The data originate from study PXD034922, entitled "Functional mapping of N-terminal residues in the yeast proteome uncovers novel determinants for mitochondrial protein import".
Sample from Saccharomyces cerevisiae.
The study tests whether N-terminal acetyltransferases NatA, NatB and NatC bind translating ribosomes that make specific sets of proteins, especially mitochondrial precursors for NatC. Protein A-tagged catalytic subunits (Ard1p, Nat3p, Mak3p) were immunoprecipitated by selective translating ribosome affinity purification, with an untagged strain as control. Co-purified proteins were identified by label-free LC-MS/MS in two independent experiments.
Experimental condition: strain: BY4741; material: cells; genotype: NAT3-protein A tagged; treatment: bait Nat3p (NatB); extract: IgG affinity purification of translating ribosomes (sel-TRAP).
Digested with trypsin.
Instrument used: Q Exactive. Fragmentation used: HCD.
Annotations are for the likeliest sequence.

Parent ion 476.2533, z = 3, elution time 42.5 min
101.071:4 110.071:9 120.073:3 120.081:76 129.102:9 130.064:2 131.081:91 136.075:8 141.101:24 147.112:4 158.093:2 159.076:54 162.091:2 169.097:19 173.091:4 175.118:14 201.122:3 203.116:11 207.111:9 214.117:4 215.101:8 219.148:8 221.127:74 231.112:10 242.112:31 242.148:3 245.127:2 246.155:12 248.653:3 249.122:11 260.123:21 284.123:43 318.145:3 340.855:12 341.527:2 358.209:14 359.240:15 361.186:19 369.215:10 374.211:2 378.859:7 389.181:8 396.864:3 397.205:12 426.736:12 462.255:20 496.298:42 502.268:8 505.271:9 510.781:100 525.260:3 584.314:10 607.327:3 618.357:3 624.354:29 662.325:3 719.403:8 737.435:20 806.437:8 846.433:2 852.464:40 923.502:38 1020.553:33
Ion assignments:
175.118 → y1 +R
246.155 → y2 +A
359.240 → y3 +L
496.298 → y4 +H
248.653 → y4++
624.354 → y5 +Q
737.435 → y6 +I
852.464 → y7 +D
426.736 → y7++
923.502 → y8 +A
462.255 → y8++
1020.553 → y9 +P
510.781 → y9++
584.314 → y10++ +F
159.076 → b2 +SA
260.123 → b3 +T
158.093 → y1-NH3
607.327 → y5-NH3
502.268 → y9-NH3++
242.112 → b3-H2O
389.181 → b4-H2O
131.081 → a2
141.101 → internal PA-CO
169.097 → internal PA
173.091 → internal AT
221.127 → internal TF-CO
231.112 → internal TF-H2O
242.148 → internal IQ
245.127 → internal FP
249.122 → internal TF
284.123 → internal PAD
397.205 → internal PADI
525.260 → internal PADIQ
662.325 → internal PADIQH
101.071 → imm(Q)
110.071 → imm(H)
120.081 → imm(F)
Potential peptides: {"SATFPADIQHLAR": 0.99}
Modifications: none
Calculated mass: 1425.7365 Da
Mass error: +1.1 ppm
Matched intensity: 84%
Protein: ATP-dependent RNA helicase DED1 (DED1, P06634)
Organism: Saccharomyces cerevisiae
Observed mass: 1425.738 Da
Termini: one end was not made by the enzyme
Residues the ladder does not order: S1-A2